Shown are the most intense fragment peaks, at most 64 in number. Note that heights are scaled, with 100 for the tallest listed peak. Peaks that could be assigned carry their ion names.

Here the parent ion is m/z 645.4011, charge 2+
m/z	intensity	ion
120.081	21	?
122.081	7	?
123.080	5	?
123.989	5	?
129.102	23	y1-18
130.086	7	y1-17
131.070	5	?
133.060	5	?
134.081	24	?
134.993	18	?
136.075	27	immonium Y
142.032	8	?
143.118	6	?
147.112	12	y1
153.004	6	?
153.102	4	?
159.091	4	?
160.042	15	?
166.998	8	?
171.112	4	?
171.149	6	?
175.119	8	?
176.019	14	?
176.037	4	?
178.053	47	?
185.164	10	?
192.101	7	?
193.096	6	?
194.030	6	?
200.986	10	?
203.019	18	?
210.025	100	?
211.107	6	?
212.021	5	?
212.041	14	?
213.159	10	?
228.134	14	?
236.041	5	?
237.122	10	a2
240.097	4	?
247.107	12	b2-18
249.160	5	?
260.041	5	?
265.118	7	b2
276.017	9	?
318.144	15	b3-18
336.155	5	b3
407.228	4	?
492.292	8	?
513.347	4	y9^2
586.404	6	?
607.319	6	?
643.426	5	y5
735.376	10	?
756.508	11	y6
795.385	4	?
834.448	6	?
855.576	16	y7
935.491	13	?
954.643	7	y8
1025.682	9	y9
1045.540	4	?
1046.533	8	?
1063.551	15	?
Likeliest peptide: YTAVVLNRLIK (prob. 0.99)
PTMs: none | Chemical formula: C60H104N16O15 | Calculated mass: 1288.7867 Da | Intensity explained: 24% | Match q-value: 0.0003 | Protein: Endoribonuclease Dicer (Dicer1, Q8R418) | Observed mass: 1288.788 Da | Order not shown by the fragments: Y1-T2, N7-I10

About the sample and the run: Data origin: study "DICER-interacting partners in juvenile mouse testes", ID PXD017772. The sample material stems from Mus musculus. The study asks which proteins interact with the endonuclease DICER in male germ cells, as part of work on DICER's role in processing pericentric major satellite repeat transcripts during spermatogenesis. DICER was immunoprecipitated from juvenile mouse testis lysate in two replicates and compared with a rabbit IgG control immunoprecipitation. Anti-DICER or rabbit IgG immunoprecipitation from 17–18 dpp testis lysate, on-bead trypsin digestion; Easy-nLC1200 C18 nanoLC, 30 min gradient, Q Exactive HF-X data-dependent HCD top10; Mascot/Proteome Discoverer search. Sample conditions: material: testis lysate; time: 17-18 days postpartum; treatment: anti-DICER immunoprecipitation; extract: immunoprecipitate, on-bead trypsin digest. Proteolysis was carried out with trypsin. MS instrument: Q Exactive HF-X | fragmentation: HCD.